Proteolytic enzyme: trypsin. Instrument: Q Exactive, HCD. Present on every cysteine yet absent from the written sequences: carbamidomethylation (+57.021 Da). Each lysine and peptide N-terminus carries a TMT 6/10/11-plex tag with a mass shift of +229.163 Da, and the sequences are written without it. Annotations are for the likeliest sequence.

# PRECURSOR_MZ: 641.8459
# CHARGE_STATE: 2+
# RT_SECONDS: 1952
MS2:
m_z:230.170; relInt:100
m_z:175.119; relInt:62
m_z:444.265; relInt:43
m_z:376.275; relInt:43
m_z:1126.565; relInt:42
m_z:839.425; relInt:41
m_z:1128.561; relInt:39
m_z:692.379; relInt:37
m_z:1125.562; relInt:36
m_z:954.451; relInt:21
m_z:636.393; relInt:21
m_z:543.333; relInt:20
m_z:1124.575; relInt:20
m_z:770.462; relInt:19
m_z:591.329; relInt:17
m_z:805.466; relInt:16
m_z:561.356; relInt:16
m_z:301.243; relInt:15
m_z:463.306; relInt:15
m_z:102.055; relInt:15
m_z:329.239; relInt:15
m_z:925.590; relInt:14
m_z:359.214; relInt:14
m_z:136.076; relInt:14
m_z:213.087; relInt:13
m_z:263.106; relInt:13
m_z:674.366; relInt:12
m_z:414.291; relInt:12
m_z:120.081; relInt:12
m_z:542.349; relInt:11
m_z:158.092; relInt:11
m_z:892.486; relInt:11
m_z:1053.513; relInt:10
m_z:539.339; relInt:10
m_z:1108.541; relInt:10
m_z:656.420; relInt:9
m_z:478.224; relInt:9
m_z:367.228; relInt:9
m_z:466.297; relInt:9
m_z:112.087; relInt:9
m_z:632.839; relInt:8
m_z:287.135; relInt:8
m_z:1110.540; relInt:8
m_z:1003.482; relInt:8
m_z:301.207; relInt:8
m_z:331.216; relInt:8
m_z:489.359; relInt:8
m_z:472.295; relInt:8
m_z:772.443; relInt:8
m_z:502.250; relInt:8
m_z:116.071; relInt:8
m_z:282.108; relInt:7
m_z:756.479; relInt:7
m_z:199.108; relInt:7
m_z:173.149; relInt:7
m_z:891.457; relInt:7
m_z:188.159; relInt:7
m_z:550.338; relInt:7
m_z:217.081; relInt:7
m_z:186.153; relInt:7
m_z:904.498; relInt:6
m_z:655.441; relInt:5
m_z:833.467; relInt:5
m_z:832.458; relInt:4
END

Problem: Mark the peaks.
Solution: 175.12 is y1 +R, 478.22 is y4 +SSE, 839.43 is y7 +FTL, 954.45 is y8 +D, 329.24 is b1 +V, 444.27 is b2 +D, 591.33 is b3 +F, 692.38 is b4 +T, 805.47 is b5 +L, 892.49 is b6 +S, 158.09 is y1-17, 287.14 is y2-17, 674.37 is b4-18, 301.24 is a1, 632.84 is precursor-18(2+), 102.06 is E immonium, 112.09 is R-17 immonium, 120.08 is F immonium, 230.17 is intact tag

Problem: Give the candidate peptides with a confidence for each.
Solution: VDFTLSSER (high)

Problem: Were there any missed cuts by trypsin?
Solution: No missed sites.